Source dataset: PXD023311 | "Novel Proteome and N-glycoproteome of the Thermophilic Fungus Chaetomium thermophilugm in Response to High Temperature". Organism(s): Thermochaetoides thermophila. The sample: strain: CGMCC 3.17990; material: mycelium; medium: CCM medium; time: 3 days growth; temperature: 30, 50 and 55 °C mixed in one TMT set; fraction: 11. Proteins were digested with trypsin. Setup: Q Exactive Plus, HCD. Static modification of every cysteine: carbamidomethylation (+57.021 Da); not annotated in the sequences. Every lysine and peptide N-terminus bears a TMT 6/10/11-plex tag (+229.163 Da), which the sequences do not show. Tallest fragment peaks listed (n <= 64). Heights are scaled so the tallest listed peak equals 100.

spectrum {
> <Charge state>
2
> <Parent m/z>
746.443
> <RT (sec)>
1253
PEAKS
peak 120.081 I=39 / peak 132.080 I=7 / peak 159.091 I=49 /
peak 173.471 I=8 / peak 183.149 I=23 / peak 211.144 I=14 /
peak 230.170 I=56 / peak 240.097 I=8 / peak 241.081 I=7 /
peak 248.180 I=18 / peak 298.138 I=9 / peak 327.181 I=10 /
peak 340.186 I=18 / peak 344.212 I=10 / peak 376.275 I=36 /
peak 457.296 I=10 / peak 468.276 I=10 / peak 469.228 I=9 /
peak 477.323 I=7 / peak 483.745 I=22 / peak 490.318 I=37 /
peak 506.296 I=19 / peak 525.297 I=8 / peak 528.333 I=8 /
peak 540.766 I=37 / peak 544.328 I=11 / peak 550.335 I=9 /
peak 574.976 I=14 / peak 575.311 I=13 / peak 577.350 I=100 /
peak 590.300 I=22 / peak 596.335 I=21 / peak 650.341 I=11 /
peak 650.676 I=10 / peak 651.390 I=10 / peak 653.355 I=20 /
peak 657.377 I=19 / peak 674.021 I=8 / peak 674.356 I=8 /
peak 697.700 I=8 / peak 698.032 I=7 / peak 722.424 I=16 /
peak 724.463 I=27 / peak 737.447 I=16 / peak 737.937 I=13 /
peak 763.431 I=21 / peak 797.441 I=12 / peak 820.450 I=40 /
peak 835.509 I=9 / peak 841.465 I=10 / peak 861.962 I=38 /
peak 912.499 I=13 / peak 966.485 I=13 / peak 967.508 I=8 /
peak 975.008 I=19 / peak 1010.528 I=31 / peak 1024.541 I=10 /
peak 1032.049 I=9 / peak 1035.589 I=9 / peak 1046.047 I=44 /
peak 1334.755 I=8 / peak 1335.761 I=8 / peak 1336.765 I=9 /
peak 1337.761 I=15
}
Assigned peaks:
m/z 376.275: y(1) +K
m/z 550.335: y(3) +SS
m/z 651.390: y(4) +T
m/z 722.424: y(5) +A
m/z 835.509: y(6) +I
m/z 1035.589: y(8) +AE
m/z 344.212: b(1) +N
m/z 457.296: b(2) +L
m/z 528.333: b(3) +A
m/z 657.377: b(4) +E
m/z 737.937: precursor-NH3 2+
m/z 230.170: whole tag
Candidate sequences:
#1 NLAEIATSSK: 90%
Modifications: only the fixed ones; Share of listed intensity explained: 18%; Bond coverage: 8 of 9; Protein: Iron-sulfur clusters transporter ATM1, mitochondrial (CTHT_0050000, G0SBE6); Protein positions: 51-60; Taxon: Chaetomium thermophilum; Neutral mass: 1490.871 Da; Residues the ladder does not order: none